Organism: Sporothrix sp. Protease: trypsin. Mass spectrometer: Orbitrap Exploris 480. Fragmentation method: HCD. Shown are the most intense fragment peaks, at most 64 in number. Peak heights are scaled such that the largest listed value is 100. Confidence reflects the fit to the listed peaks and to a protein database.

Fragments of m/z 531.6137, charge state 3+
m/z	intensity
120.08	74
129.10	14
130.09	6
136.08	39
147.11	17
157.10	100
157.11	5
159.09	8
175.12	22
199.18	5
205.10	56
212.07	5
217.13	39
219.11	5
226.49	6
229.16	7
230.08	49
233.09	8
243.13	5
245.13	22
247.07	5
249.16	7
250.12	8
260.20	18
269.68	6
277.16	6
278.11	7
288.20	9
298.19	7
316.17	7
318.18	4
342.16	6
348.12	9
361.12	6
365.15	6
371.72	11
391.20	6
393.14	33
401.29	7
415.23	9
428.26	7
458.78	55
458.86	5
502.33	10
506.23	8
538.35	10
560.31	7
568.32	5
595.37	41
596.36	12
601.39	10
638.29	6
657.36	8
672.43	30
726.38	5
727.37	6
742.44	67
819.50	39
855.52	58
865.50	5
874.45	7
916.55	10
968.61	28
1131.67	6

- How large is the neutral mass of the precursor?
  Mass (neutral) 1591.819 Da, computed as (m/z − 1.00728) × 3.

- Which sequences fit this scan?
  TMDNYLLFGHLLR
Estimated confidence: high

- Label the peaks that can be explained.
  imm F = 120.08, imm Y = 136.08, y1+ = 175.12, a2+ = 205.10, internal DN = 230.08, b2+ = 233.09, internal MD = 247.07, internal YL-CO = 249.16, internal NY-CO = 250.12, y4++ = 269.68, internal YL = 277.16, internal NY = 278.11, y2+ = 288.20, y5++ = 298.19, internal LFG = 318.18, internal FGH = 342.16, b3+ = 348.12, internal MDN = 361.12, y6++ = 371.72, internal NYL = 391.20, internal DNY = 393.14, y3+ = 401.29, y7++ = 428.26, y4+ = 538.35, y5+ = 595.37, y6+ = 742.44, y7+ = 855.52, y8+ = 968.61, y9+ = 1131.67

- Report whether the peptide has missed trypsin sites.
  There are none.

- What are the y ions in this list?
  y1, y2, y3, y4, y5, y6, y7, y8 and y9.